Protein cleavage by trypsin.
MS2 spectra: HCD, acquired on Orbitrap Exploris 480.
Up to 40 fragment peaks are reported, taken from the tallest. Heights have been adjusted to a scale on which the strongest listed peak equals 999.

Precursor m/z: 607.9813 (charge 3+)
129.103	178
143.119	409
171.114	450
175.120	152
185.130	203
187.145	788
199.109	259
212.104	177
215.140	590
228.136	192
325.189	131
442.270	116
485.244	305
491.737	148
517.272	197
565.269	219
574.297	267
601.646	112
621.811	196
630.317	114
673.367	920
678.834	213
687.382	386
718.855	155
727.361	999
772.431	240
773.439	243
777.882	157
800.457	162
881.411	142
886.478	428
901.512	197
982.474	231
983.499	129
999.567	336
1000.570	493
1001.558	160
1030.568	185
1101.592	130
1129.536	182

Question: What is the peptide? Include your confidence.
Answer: {"GLPTPNLFTGGHNFHGR": "confident"}

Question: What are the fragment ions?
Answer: 727.361 = b14++, 171.114 = b2, 143.119 = a2, 982.474 = y9, 565.269 = y10++, 678.834 = y12++, 621.811 = y11++, 1129.536 = y10, 777.882 = y14++, 718.855 = b14-NH3++, 175.120 = y1, 491.737 = y9++, 881.411 = y8, 325.189 = PNL internal, 630.317 = y5
Probable second peptide in the scan: TIINVGVGDAVR, 2+, precursor 607.35. Ions: 215.140 = b2, 442.270 = b4, 517.272 = y5, 673.367 = y7, 772.431 = y8, 886.478 = y9, 999.567 = y10